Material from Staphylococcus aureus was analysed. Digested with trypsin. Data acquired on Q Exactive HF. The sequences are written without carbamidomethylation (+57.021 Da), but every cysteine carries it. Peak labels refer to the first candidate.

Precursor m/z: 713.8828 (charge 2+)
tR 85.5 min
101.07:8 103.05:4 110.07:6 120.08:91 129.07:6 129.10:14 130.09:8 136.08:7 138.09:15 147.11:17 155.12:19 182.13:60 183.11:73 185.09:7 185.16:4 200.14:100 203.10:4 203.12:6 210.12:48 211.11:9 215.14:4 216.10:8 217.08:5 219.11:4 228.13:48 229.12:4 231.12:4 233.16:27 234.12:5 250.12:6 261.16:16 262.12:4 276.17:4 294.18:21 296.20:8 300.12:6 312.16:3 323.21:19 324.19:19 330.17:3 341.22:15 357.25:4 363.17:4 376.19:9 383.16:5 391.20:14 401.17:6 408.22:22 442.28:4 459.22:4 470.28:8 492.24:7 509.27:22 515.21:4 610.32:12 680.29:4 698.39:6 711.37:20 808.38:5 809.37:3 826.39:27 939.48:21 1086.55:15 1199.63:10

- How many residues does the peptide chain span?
  Residue count: 12.

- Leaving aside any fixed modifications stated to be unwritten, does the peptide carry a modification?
  None to report.

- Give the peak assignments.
  101.07 (a1), 120.08 (imm. F), 129.10 (y1-H2O), 130.09 (y1-NH3), 147.11 (y1), 185.09 (int. TT-H2O), 200.14 (a2), 203.10 (int. TT), 210.12 (b2-H2O), 211.11 (b2-NH3), 216.10 (int. TN), 217.08 (int. DT), 228.13 (b2), 229.12 (int. LD), 233.16 (int. IF-CO), 234.12 (int. NF-CO), 261.16 (int. IF), 262.12 (int. NF), 276.17 (y2-H2O), 294.18 (y2), 312.16 (int. LDT-H2O), 323.21 (b3-H2O), 324.19 (b3-NH3), 330.17 (int. LDT), 341.22 (b3), 363.17 (int. TNF), 376.19 (int. FLD), 391.20 (y3-NH3), 408.22 (y3), 470.28 (b4-H2O), 492.24 (y4-NH3), 509.27 (y4), 610.32 (y5), 698.39 (b6-H2O), 711.37 (y6), 808.38 (y7-H2O), 809.37 (y7-NH3), 826.39 (y7), 939.48 (y8), 1086.55 (y9), 1199.63 (y10)

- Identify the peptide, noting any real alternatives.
  QVIFLDTTTNFK
How sure: confident

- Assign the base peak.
  The peak at m/z 200.14 comes from a2, that is, the first 2 residues (QV), charge 1+, minus CO.

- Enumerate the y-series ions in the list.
  y1, y2, y3, y4, y5, y6, y7, y8, y9 and y10.

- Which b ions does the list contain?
  b2 and b3.